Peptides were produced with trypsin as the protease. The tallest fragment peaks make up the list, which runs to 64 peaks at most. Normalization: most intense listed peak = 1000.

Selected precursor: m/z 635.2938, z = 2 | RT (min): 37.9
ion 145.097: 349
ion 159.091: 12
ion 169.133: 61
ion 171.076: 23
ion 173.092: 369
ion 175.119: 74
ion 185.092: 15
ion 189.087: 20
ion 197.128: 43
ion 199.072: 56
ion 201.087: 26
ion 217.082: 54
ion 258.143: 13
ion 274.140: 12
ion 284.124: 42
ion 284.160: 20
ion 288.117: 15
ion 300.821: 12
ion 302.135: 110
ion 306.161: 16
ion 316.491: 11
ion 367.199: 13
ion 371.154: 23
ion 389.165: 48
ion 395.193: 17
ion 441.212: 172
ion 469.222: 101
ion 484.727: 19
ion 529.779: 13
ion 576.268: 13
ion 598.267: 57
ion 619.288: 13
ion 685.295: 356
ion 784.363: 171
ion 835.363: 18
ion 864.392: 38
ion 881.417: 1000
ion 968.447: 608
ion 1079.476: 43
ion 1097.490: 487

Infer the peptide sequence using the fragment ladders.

The uncharged mass of the precursor at m/z 635.2938 (2+) is 1268.573 Da.

For the y series, read from the C-terminus and start from water plus a proton (19.018):
y1 175.119: +156.101 = R
y2 306.161: +131.042 = M
y3 469.222: +163.061 = Y
y4 598.267: +129.045 = E
y5 685.295: +87.028 = S
y6 784.363: +99.068 = V
y7 881.417: +97.054 = P
y8 968.447: +87.030 = S
y9 1097.490: +129.043 = E
Going from the last y ion to the whole peptide (MH+): 172.09 = a gap that fits A + T (order open)

b ladder from the N-terminus, baseline proton = 1.007:
b2 173.092: +172.085 = a gap that fits A + T (order open)
b3 302.135: +129.043 = E
b4 389.165: +87.030 = S

Result: (172.085 Da)ESPVSEYMR, incomplete where a mass is shown.

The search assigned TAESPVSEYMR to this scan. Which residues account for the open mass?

172.085: TA, 172.085 by calculation
Whole peptide: calculated 1268.571 Da, measured 1268.573.

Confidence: 99%
Fragment matches:
145.097	a2
169.133	int PV-CO
173.092	b2
175.119	y1
185.092	int SP
189.087	int ES-CO
197.128	int PV
199.072	int ES-H2O
201.087	int AE
217.082	int ES
274.140	a3
284.124	b3-H2O
284.160	int SPV
288.117	int AES
302.135	b3
306.161	y2
371.154	b4-H2O
389.165	b4
441.212	y7++
469.222	y3
484.727	y8++
576.268	int PVSEY
598.267	y4
685.295	y5
784.363	y6
864.392	y7-NH3
881.417	y7
968.447	y8
1079.476	y9-H2O
1097.490	y9